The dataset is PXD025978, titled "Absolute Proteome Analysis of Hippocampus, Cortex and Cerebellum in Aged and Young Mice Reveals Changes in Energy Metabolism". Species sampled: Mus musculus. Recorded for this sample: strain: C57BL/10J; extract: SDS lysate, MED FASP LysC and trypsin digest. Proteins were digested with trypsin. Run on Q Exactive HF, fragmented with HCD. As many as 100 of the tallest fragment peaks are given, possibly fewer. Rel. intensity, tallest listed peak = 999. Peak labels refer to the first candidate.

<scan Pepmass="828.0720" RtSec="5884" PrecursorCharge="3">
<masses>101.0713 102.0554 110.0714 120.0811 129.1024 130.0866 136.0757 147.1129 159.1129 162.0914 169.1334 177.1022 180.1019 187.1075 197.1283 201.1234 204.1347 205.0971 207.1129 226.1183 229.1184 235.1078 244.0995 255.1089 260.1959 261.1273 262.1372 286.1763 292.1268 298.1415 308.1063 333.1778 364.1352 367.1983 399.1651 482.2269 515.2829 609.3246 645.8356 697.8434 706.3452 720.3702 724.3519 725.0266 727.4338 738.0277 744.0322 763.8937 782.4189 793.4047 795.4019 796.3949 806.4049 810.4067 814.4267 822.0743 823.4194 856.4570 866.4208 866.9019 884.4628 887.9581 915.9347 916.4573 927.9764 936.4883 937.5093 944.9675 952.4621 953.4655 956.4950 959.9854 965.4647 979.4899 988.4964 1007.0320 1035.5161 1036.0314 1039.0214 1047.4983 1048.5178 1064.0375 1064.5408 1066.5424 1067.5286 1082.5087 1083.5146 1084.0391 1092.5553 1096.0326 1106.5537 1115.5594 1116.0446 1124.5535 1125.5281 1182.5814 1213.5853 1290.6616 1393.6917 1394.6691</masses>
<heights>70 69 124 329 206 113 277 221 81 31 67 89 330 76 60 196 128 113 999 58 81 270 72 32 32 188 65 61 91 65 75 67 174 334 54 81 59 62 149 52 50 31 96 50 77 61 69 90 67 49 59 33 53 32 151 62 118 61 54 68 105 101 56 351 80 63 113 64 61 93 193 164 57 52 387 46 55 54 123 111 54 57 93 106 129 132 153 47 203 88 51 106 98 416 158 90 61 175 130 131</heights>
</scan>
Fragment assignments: 147.11: y1 | 204.13: y2 | 367.20: y3 | 482.23: y4 | 937.51: y8 | 1066.54: y9 | 1213.59: y10 | 720.37: y12^2 | 763.89: y13^2 | 814.43: y14^2 | 887.96: y15^2 | 916.46: y16^2 | 959.99: y17^2 | 988.50: y18^2 | 1039.02: y19^2 | 1067.53: y20^2 | 1096.03: y21^2 | 1124.55: y22^2 | 235.11: b2 | 292.13: b3 | 129.10: y1-18 | 130.09: y1-17 | 187.11: y2-17 | 782.42: y14-64^2 | 884.46: y16-64^2 | 956.50: y18-64^2 | 979.49: y18-18^2 | 1064.04: y21-64^2 | 1092.56: y22-64^2 | 1115.56: y22-18^2 | 1116.04: y22-17^2 | 207.11: a2 | 822.07: precursor-18^3 | 177.10: int FG-28 | 201.12: int SL | 205.10: int FG | 261.13: int LM(+15.99) | 102.06: immonium E | 120.08: immonium F | 136.08: immonium Y | 1064.54: y21-64^2 iso1
Top hit: SFGGGTGSGFTSLLM(+15.99)ERLSVDYGK (99%)
Chemical formula: C108H168N28O37S
Error: +3.9 ppm
Matched intensity: 60%
Bond coverage: 18 of 23
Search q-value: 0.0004
Observed mass: 2481.194 Da
Peptide ends: one end was not made by the enzyme